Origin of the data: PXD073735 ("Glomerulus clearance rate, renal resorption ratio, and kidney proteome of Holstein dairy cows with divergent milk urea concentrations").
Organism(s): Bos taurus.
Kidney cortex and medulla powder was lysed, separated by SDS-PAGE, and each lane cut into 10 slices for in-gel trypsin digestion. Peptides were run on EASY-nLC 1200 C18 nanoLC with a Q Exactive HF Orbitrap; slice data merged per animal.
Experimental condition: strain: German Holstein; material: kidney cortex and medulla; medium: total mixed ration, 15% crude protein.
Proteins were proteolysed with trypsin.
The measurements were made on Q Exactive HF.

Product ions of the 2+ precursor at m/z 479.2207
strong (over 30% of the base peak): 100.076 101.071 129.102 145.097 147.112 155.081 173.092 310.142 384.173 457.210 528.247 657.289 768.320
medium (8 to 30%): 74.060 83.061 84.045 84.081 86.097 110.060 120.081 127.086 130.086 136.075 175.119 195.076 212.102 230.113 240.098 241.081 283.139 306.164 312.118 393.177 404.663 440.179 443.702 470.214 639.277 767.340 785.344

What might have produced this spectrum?
1. ATQEAFM[+31.9898]K, probability 0.90

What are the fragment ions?
74.060 → imm. T
84.045 → imm. E-H2O
84.081 → imm. K-NH3
101.071 → imm. Q
120.081 → imm. F
129.102 → y1-H2O
130.086 → y1-NH3
145.097 → a2
147.112 → y1
155.081 → b2-H2O
173.092 → b2
212.102 → internal TQ-H2O
230.113 → internal TQ
283.139 → b3-H2O
310.142 → y2
384.173 → y6-H2O++
393.177 → y6++
440.179 → y3-NH3
443.702 → y7++
457.210 → y3
470.214 → precursor-H2O++
528.247 → y4
639.277 → y5-H2O
657.289 → y5
767.340 → y6-H2O
768.320 → y6-NH3
785.344 → y6

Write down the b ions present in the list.
b2.

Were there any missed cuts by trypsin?
Zero.

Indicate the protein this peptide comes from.
Fructose-bisphosphate aldolase (ALDOB, G3MXL6), residues 343 to 350.